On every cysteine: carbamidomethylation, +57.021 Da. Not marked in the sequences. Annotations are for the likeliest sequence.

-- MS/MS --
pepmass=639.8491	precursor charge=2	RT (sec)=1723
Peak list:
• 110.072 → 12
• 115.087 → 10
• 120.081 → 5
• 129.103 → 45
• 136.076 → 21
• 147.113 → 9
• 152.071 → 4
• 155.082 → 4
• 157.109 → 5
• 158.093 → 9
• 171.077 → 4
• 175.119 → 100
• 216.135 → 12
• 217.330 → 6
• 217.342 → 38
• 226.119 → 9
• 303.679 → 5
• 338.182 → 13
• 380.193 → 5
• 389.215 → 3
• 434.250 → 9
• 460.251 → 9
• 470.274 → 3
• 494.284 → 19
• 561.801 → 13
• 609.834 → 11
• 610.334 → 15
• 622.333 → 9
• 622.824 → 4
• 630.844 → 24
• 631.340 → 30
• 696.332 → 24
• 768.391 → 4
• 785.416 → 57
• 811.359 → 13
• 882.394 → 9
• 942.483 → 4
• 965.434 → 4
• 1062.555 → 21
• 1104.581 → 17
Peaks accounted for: 136.076 Y immonium, 157.109 y1-H2O, 158.093 y1-NH3, 175.119 y1, 470.274 b4, 494.284 y3, 561.801 y9^2, 630.844 prec-H2O^2, 631.340 prec-NH3^2, 768.391 b7-NH3, 785.416 b7, 1104.581 b9
Putative peptide: RLAELSDYRR
How sure: firm
Formula: C54H91N19O17
Monoisotopic mass: 1277.6840 Da
Error: -0.3 ppm
Intensity explained: 49%
Backbone bonds with an ion: 4 of 9
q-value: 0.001
Protein match: RNA-binding protein 14 (RBM14, Q96PK6)
Measured neutral mass: 1277.684 Da
Residues whose order the peaks leave open: L2-E4, L5-D7, Y8-R9

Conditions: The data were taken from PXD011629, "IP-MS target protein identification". Sample conditions: material: SDS-PAGE gel band of immunoprecipitate; treatment: immunoprecipitation with monoclonal antibody; extract: antibody pull-down, in-gel digest. Proteins were subjected to digestion with trypsin. The peptide ions were fragmented by HCD.